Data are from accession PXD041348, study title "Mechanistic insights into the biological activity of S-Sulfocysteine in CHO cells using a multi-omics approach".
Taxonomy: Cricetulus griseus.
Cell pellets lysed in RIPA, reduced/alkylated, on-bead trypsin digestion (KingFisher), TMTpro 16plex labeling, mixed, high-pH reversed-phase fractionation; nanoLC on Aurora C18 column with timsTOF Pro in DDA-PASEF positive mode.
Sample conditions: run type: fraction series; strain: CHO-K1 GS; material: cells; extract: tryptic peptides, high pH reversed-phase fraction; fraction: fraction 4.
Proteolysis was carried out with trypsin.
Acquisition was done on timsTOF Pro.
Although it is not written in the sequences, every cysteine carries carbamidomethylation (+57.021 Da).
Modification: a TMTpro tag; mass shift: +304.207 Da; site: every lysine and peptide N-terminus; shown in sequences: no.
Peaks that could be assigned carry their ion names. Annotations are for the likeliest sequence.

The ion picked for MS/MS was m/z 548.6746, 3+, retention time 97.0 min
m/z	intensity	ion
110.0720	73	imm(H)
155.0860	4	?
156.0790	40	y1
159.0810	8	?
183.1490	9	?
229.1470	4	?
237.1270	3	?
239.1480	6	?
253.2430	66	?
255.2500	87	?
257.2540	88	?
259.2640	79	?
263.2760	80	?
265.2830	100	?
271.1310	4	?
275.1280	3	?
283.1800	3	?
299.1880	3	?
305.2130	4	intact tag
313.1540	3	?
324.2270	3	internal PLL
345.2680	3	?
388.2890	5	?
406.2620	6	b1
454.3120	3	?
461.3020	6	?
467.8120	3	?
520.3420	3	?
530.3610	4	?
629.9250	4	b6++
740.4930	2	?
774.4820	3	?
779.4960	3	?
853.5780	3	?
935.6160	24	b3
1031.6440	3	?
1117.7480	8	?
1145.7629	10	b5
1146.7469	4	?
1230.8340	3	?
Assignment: TPKPLLMVH
Match confidence: 65%